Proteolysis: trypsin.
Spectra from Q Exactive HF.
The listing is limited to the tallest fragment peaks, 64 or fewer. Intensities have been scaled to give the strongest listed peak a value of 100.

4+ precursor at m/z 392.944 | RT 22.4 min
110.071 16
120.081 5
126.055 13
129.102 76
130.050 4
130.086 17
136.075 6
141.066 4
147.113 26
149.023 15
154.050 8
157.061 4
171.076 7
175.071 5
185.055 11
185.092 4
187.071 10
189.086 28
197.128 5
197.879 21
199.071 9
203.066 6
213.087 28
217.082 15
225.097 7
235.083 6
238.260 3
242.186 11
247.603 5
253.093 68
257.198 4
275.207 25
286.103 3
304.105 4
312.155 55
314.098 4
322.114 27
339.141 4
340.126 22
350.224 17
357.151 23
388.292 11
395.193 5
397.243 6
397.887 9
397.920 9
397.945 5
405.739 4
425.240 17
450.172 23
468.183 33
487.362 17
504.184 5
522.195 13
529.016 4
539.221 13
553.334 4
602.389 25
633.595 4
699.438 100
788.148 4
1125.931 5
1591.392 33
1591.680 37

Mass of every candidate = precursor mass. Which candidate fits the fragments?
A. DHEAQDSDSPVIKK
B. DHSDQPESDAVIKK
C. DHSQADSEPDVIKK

The answer is C.

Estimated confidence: almost certain
Fragment annotation: 110.071 [imm H], 129.102 [y(1)-H2O], 130.086 [y(1)-NH3], 147.113 [y(1)], 175.071 [internal DS-CO], 185.055 [internal DS-H2O], 185.092 [internal PD-CO], 187.071 [internal AD], 189.086 [internal SE-CO], 199.071 [internal SE-H2O], 203.066 [internal DS], 213.087 [internal PD], 217.082 [internal SE], 225.097 [a(2)], 235.083 [b(2)-H2O], 242.186 [internal IK], 253.093 [b(2)], 257.198 [y(2)-H2O], 275.207 [y(2)], 312.155 [internal PDV], 322.114 [b(3)-H2O], 340.126 [b(3)], 350.224 [y(6)++], 388.292 [y(3)], 405.739 [y(7)-H2O++], 425.240 [internal PDVI], 450.172 [b(4)-H2O], 468.183 [b(4)], 487.362 [y(4)], 522.195 [b(5)-NH3], 539.221 [b(5)], 553.334 [internal PDVIK], 602.389 [y(5)], 699.438 [y(6)]